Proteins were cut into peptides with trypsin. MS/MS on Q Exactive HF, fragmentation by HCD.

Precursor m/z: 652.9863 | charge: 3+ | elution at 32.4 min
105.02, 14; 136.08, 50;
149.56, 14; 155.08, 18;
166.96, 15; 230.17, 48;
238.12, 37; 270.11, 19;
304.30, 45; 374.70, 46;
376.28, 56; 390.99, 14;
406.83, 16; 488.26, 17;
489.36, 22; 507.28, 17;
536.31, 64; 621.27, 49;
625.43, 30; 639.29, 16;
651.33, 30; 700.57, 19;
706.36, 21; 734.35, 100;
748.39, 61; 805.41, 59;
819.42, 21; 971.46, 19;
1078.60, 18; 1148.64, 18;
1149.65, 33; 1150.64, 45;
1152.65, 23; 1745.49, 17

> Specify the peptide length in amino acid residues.
13 residues long.

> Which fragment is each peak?
imm. Y 136.08 | PG internal 155.08 | intact tag 230.17 | GPD internal 270.11 | y4++ 374.70 | y1 376.28 | y2 536.31 | b3 621.27 | y3 651.33 | a4 706.36 | b4 734.35 | y4 748.39 | y5 805.41 | b7-H2O 971.46

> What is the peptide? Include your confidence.
(tmt)-AC(cam)C(cam)LPGTYGPDC(cam)K(tmt)
P(correct): 0.99